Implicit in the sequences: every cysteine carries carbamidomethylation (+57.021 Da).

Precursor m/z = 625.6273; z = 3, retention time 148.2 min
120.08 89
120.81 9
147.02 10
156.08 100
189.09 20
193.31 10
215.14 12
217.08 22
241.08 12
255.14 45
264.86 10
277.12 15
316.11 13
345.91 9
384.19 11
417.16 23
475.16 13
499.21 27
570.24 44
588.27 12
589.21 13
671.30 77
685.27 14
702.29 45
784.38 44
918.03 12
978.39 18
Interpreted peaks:
156.08	y1 +H
255.14	y2 +V
384.19	y3 +E
499.21	y4 +D
570.24	y5 +A
671.30	y6 +T
784.38	y7 +I
217.08	b2 +SE
475.16	b4 +EE
589.21	b5 +N
702.29	b6 +L
978.39	b8 +FE
685.27	b6-17
189.09	a2
215.14	int(IT)
277.12	int(FE)
316.11	int(ADE)
417.16	int(TADE)
120.08	imm(F)
ID: SEEENLFEIITADEVH, secure, 99%
Mods: none | Formula: C81H123N19O32 | Monoisotopic mass: 1873.8582 Da | Matched intensity: 89% | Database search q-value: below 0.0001 | Protein match: Pleckstrin (PLEK, P08567) | Species: Homo sapiens | Neutral mass: 1873.860 Da | Cleavage: one end was not made by the enzyme | Residues whose order the peaks leave open: S1-E2, F7-E8

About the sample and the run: The biological source of the sample is Homo sapiens. Recorded for this sample: material: L-PRF conditioned medium; extract: conditioned medium, 3 kDa ultrafiltration. Proteolytic enzyme: trypsin. The instrument in this experiment was LTQ Orbitrap Elite; ions were fragmented by HCD.